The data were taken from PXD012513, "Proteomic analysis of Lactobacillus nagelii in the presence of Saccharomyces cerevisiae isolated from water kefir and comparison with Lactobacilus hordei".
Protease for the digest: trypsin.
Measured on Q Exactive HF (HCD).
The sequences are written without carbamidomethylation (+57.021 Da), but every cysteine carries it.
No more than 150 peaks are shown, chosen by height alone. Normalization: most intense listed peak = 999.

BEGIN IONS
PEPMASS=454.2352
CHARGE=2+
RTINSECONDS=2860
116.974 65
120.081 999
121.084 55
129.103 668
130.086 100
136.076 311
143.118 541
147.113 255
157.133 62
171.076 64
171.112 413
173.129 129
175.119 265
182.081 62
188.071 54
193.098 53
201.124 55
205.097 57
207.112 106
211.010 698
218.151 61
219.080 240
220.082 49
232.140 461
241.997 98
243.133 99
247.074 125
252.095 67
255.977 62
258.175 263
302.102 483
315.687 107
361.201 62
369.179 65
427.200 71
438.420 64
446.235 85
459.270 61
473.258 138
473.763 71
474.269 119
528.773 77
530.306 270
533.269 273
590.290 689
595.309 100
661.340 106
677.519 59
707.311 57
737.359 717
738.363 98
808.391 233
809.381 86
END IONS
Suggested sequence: VAFGSVN[Deamidated]GR (99%)
Formula: C39H62N12O13 | Calculated mass: 906.4559 Da | Precursor mass error: -0.1 ppm | Share of listed intensity explained: 47% | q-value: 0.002 | Protein's organism: Liquorilactobacillus hordei | Observed mass: 906.456 Da
Matched peaks: immonium F at 120.081, y(7) at 737.359, y(6) at 590.290, a(2) at 143.118, y(2) at 232.140, b(2) at 171.112, y(5) at 533.269, y(1) at 175.119, y(8) at 808.391, y(7) 13C at 738.363, y(4) at 446.235, y(7)^2+ at 369.179, internal FG at 205.097, immonium F 13C at 121.084